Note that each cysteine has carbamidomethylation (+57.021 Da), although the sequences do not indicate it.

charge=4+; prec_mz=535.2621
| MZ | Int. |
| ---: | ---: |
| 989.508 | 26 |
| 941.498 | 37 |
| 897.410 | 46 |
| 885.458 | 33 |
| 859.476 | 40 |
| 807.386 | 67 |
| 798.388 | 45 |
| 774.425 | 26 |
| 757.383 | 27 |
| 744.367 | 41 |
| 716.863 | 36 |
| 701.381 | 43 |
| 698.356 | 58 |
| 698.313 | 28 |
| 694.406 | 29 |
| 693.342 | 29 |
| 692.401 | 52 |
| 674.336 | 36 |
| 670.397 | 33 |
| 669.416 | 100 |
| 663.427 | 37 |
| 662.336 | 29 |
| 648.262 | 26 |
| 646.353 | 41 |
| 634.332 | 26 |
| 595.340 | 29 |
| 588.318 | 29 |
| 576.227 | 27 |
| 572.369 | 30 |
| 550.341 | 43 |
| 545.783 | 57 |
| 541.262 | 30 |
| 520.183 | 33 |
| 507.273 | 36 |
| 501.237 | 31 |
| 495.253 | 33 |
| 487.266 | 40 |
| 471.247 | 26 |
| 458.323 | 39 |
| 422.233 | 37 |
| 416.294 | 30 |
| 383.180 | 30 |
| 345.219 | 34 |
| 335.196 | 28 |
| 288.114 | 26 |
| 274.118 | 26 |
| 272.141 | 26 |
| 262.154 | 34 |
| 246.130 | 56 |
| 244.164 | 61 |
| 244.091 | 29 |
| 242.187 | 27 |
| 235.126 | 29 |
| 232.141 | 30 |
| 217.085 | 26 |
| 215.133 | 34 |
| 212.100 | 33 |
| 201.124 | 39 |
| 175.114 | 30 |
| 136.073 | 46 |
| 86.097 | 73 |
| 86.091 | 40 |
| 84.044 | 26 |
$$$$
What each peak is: E-H2O immonium (84.044) | L/I immonium (86.097) | b3+ (288.114) | y3+ (416.294) | y9++ (495.253) | b6-H2O+ (541.262) | y10++ (545.783) | y5+ (646.353) | y13++ (716.863) | y6-NH3+ (757.383) | y6+ (774.425) | y8-NH3+ (885.458) | y9+ (989.508)
Call: ASEALSFNEVTSGAQDDLRK (confidence 0.90)
Modified residues: none | Molecular formula: C89H144N26O35 | Calculated monoisotopic mass: 2137.0287 Da | Share of listed intensity explained: 20% | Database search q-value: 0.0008 | Protein match: Mitochondrial inner membrane m-AAA protease component paraplegin (SPG7, Q9UQ90) | Species: Homo sapiens | Precursor neutral mass: 2137.019 Da | Residues whose order the peaks leave open: A1-E3, A4-F7, N8-V10, S12-A14, L18-K20

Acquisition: Material from Homo sapiens was analysed. Experimental condition: strain: 414C2 induced pluripotent stem cell line; material: cells. Enzyme: trypsin. Tandem mass spectra were obtained on TripleTOF 5600.